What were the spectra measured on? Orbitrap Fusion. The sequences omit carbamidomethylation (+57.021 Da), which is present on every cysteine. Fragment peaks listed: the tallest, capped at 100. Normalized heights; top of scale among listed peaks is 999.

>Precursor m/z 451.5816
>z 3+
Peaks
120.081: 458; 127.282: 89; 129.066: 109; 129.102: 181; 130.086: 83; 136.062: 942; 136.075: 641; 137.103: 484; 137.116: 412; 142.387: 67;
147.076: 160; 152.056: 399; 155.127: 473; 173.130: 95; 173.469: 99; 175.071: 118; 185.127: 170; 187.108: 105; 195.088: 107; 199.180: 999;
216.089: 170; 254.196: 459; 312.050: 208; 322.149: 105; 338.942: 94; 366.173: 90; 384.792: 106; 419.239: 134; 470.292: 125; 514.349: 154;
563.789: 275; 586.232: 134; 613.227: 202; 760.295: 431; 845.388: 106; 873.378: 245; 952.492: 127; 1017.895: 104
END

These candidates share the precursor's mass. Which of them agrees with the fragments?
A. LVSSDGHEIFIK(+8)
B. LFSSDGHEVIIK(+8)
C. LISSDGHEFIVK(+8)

The answer is C.

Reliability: near certain
Fragment assignments: 120.081 [Imm-F], 137.116 [y1-H2O], 155.127 [y1], 199.180 [a2], 254.196 [y2], 419.239 [y7^2], 514.349 [y4], 563.789 [y10^2], 952.492 [y8]